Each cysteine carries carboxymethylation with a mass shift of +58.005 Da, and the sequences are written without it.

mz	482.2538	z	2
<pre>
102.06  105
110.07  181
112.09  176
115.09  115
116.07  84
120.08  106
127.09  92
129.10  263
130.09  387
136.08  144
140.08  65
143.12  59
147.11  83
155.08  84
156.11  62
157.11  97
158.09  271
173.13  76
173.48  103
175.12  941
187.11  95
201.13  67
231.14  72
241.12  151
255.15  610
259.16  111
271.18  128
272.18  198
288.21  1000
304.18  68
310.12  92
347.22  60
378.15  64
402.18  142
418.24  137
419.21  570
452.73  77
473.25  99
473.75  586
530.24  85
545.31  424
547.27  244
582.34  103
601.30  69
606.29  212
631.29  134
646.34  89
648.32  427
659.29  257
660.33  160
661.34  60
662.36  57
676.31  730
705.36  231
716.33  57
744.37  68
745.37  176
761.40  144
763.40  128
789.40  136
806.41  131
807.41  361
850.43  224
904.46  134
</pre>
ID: RFDQELR
Chance of being right: 0.99
Mods: none; Chemical formula: C41H66N14O13; Theoretical neutral mass: 962.4934 Da; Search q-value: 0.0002; Order not fixed by the main ion series: none
Assigned peaks:
<pre>
102.06  105 [immonium E]
110.07  181 [?]
112.09  176 [immonium R-NH3]
115.09  115 [?]
116.07  84 [?]
120.08  106 [immonium F]
127.09  92 [?]
129.10  263 [?]
130.09  387 [?]
136.08  144 [?]
140.08  65 [?]
143.12  59 [?]
147.11  83 [?]
155.08  84 [?]
156.11  62 [?]
157.11  97 [y1-H2O]
158.09  271 [y1-NH3]
173.13  76 [?]
173.48  103 [?]
175.12  941 [y1]
187.11  95 [?]
201.13  67 [?]
231.14  72 [?]
241.12  151 [?]
255.15  610 [?]
259.16  111 [?]
271.18  128 [y2-NH3]
272.18  198 [?]
288.21  1000 [y2]
304.18  68 [b2]
310.12  92 [?]
347.22  60 [?]
378.15  64 [?]
402.18  142 [b3-NH3]
418.24  137 [?]
419.21  570 [b3]
452.73  77 [?]
473.25  99 [precursor-H2O^2]
473.75  586 [precursor-NH3^2]
530.24  85 [b4-NH3]
545.31  424 [y4]
547.27  244 [b4]
582.34  103 [?]
601.30  69 [?]
606.29  212 [?]
631.29  134 [?]
646.34  89 [?]
648.32  427 [a5]
659.29  257 [b5-NH3]
660.33  160 [?]
661.34  60 [?]
662.36  57 [?]
676.31  730 [b5]
705.36  231 [?]
716.33  57 [?]
744.37  68 [?]
745.37  176 [?]
761.40  144 [a6]
763.40  128 [?]
789.40  136 [b6]
806.41  131 [?]
807.41  361 [y6]
850.43  224 [?]
904.46  134 [?]
</pre>

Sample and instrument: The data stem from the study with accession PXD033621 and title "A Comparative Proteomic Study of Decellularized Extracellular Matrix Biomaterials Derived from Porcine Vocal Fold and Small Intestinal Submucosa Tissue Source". The biological source of the sample is Sus scrofa. The sample: material: small intestinal submucosa; treatment: decellularized (commercial). Enzymatic digestion was performed using trypsin. Measurements were performed with Orbitrap Fusion as the instrument.